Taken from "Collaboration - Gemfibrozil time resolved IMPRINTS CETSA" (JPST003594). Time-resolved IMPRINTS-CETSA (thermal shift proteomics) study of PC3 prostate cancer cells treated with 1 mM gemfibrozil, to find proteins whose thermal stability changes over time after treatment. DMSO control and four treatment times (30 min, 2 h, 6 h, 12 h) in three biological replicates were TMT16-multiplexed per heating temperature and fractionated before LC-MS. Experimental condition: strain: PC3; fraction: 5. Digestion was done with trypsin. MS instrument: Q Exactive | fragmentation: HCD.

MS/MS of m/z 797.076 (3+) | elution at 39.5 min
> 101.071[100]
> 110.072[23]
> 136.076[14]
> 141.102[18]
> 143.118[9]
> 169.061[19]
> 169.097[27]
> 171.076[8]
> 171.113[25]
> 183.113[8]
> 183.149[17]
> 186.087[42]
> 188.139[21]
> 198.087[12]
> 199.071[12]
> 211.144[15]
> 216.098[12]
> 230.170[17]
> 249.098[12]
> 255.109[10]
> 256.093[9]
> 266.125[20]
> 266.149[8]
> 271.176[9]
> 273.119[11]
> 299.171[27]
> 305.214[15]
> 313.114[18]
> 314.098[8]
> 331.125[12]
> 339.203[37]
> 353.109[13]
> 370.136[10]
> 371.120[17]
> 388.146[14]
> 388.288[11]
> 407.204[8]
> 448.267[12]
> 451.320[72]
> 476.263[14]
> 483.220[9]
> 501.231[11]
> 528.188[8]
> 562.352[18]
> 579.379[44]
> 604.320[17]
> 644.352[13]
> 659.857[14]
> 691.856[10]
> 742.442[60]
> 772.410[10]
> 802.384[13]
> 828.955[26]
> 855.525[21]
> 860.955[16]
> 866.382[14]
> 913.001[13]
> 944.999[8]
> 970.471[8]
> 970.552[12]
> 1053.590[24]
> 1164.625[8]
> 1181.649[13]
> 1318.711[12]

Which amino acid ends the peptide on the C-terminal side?
Lysine (K).

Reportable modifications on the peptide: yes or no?
Yes, the following: oxidation on M13 and a TMTpro tag on K18.

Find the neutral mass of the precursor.
From (m/z − 1.00728) × 3 we get 2388.206 Da.

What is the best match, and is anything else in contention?
  LGQSDPAPLQHQM(+15.99)DIYQK(+304.21): 0.95

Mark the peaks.
451.320: y1
579.379: y2
742.442: y3
855.525: y4
970.552: y5
691.856: y8++
860.955: y11++
944.999: y13++
171.113: b2
299.171: b3
501.231: b5
562.352: y2-NH3
1053.590: y6-CH4SO
1181.649: y7-CH4SO
1318.711: y8-CH4SO
659.857: y8-CH4SO++
828.955: y11-CH4SO++
913.001: y13-CH4SO++
483.220: b5-H2O
143.118: a2
271.176: a3
255.109: internal GQS-H2O
266.149: internal PAP
273.119: internal GQS
313.114: internal QSD-H2O
331.125: internal QSD
339.203: internal PLQ
388.146: internal GQSD
476.263: internal PLQH
528.188: internal HQM(+15.99)D
604.320: internal PLQHQ
644.352: internal PAPLQH
101.071: imm Q
110.072: imm H
136.076: imm Y
305.214: cleaved tag

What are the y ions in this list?
y1, y2, y3, y4, y5, y8, y11 and y13.

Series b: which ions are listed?
b2, b3 and b5.